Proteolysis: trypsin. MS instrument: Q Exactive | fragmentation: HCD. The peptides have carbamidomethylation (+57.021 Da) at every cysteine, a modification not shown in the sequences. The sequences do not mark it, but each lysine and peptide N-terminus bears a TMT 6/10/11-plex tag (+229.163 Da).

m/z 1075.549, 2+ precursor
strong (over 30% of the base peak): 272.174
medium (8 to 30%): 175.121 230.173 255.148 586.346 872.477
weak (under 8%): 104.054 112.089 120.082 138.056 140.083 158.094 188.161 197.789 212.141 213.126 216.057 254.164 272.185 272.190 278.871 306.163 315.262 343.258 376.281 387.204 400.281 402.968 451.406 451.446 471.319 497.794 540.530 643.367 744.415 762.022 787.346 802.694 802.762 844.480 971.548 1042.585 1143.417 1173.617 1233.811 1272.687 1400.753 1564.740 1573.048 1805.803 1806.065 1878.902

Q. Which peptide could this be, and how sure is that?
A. IGADGTQVAMVQFTDDPR
ID confidence: very strong

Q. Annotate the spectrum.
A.
* 104.054 = imm. M
* 112.089 = imm. R-NH3
* 120.082 = imm. F
* 158.094 = y1-NH3
* 175.121 = y1
* 230.173 = whole tag
* 254.164 = y2-H2O
* 255.148 = y2-NH3
* 272.174 = y2
* 315.262 = a1
* 343.258 = b1
* 387.204 = y3
* 400.281 = b2
* 471.319 = b3
* 586.346 = b4
* 643.367 = b5
* 744.415 = b6
* 844.480 = a7
* 872.477 = b7
* 971.548 = b8
* 1042.585 = b9
* 1173.617 = b10
* 1272.687 = b11
* 1400.753 = b12

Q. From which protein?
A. Collagen alpha-1(XIV) chain (Col14a1, Q80X19, Mus musculus), residues 1066 to 1083.

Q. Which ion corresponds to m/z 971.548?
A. It is b8 at m/z 971.548: the first 8 residues (IGADGTQV), charge 1+.